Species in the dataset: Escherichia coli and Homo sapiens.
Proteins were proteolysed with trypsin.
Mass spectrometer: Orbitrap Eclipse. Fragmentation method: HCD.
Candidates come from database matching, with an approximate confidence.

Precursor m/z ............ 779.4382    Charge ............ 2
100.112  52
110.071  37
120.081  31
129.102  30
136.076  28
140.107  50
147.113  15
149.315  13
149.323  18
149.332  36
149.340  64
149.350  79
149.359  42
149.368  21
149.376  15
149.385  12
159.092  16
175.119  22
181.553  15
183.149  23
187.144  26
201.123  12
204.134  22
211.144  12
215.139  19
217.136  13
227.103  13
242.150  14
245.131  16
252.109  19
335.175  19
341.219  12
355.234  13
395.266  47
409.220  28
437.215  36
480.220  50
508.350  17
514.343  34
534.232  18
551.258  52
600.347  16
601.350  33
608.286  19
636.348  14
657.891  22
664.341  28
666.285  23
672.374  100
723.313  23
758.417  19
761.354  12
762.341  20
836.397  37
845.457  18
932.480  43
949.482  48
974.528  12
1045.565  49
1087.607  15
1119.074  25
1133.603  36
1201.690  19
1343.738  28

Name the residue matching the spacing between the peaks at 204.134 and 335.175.
For a gap of 131.041, the match is methionine (M), with residue mass 131.040.

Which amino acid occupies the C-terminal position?
K (lysine).

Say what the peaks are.
- 147.113: y1
- 204.134: y2
- 335.175: y3
- 608.286: y5
- 723.313: y6
- 836.397: y7
- 949.482: y8
- 1133.603: y9
- 1343.738: y11
- 672.374: y11^2
- 215.139: b2
- 129.102: y1-H2O
- 187.144: a2
- 395.266: int. PLK[+56.0262]
- 508.350: int. PLK[+56.0262]L
- 159.092: W immonium

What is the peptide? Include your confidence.
* LTPLK[+56.0262]LIDSWMGK, probability 90%

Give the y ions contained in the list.
y1, y2, y3, y5, y6, y7, y8, y9 and y11.

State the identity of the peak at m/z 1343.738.
The ion at m/z 1343.738 is y11, corresponding to the last 11 residues (PLKLIDSWMGK), charge 1+.